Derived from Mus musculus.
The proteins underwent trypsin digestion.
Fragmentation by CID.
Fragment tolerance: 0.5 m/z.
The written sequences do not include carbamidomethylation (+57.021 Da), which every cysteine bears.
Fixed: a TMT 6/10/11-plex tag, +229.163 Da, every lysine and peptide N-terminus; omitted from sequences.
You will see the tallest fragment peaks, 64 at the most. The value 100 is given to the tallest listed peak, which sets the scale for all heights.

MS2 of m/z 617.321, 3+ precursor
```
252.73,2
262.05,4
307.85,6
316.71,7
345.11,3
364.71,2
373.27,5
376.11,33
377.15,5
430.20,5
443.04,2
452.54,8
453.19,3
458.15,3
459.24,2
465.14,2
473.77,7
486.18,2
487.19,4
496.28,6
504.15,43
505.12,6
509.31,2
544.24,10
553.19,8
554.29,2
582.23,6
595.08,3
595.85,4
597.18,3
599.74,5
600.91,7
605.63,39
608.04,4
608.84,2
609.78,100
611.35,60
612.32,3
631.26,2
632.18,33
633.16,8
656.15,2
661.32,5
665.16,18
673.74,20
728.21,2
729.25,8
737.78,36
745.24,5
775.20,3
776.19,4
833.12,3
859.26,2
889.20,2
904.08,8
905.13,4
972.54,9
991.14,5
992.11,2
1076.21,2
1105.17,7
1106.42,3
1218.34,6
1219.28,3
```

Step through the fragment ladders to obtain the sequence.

Precursor m/z 617.321 at 3+ works out to 1848.941 Da neutral mass.

From the C-terminus, the y series, with water plus one proton (19.018) as its origin:
y1 376.11: +357.09 = K(+229.16)
y2 504.15: +128.04 = Q
y3 632.18: +128.03 = Q
y4 745.24: +113.06 = L/I
y5 859.26: +114.02 = N
Last y -> MH+ (whole peptide): 990.69 = residues not identified by this step

In the b series, reading runs from the N-terminus and begins at a proton (1.007):
b1 345.11: +344.10 = D with the terminal +229.16
b(n) 833.12: +488.01 = possibly K(+229.16) + M (order not shown)
b(n) 904.08: +70.96 = A
b(n) 1218.34: +314.26 = possibly Q + W (order not shown)
What is left from the last b ion to MH+ less water: 613.60 = residues not identified by this step

Given the precursor mass, the b ion at 904.08 and the y ion at 859.26 break bonds that are 87.62 apart: S

Reading, N- to C-terminus: D[gap 488.01]ASNLQQK (unresolved stretches are given as masses). L stands for leucine or isoleucine, which have the same mass.

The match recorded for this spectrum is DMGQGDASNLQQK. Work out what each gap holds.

488.01 = MGQGD (calculated 488.169)
Its calculated mass is 1848.941 Da, and the precursor gives 1848.941.

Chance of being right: 99%
Marked peaks: {"b10²⁺": 609.78, "precursor-H2O³⁺": 611.35, "y2": 504.15, "b12²⁺": 737.78, "y1": 376.11, "y3": 632.18, "b11²⁺": 673.74, "b11-H2O²⁺ or b11-NH3²⁺": 665.16, "b9-H2O²⁺": 544.24, "b7": 904.08, "b7²⁺": 452.54, "b9²⁺": 553.19, "y6²⁺": 473.77, "b10": 1218.34, "y5²⁺": 430.20, "y4": 745.24, "y1 iso1": 377.15, "b7 iso1": 905.13, "y9²⁺": 595.08, "b6": 833.12, "b1": 345.11, "b10 iso1": 1219.28, "y5": 859.26, "y2-H2O": 486.18}